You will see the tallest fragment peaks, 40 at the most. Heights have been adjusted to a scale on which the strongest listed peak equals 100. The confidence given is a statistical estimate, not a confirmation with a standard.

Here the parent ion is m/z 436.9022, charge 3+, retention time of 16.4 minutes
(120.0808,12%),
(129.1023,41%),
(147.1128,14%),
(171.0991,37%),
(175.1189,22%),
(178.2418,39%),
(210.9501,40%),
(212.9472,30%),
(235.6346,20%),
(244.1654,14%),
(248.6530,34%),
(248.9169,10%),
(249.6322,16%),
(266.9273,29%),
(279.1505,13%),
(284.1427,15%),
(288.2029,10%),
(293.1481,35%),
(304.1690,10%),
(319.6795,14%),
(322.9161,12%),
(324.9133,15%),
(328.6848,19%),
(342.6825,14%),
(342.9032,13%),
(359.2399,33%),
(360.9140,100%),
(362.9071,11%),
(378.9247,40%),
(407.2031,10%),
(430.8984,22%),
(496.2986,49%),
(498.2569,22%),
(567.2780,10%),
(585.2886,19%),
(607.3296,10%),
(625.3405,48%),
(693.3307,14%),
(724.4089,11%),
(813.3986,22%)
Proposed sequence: FRGHSVEHALR
Assignment confidence: very high
Modified residues: none
Molecular formula: C57H89N21O15
Theoretical neutral mass: 1307.6847 Da
Precursor error: +0.1 ppm
Share of listed intensity explained: 45%
Bond coverage: 7 of 10
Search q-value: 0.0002
Protein: Heat shock 70 kDa protein 12A (HSPA12A, O43301)
Species: Homo sapiens
Measured neutral mass: 1307.685 Da
Residues whose order the peaks leave open: F1-H4
Marked peaks:
496.2986,y4
625.3405,y5
293.1481,b5^2
248.6530,y4^2
359.2399,y3
175.1189,y1
813.3986,b7
430.8984,p-H2O^3
498.2569,b4
585.2886,b5
249.6322,b4^2
284.1427,b5-H2O^2
342.6825,b6^2
120.0808,imm(F)
724.4089,y6
304.1690,y5-H2O^2
407.2031,b7^2
567.2780,b5-H2O
607.3296,y5-H2O
288.2029,y2

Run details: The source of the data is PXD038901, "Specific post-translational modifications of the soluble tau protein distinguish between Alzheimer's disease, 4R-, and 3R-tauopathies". The origin of the sample is Homo sapiens. The sample: material: post mortem brain cortex. The enzyme used for digestion was trypsin. Precursors were fragmented using HCD; instrument: Orbitrap Fusion Lumos.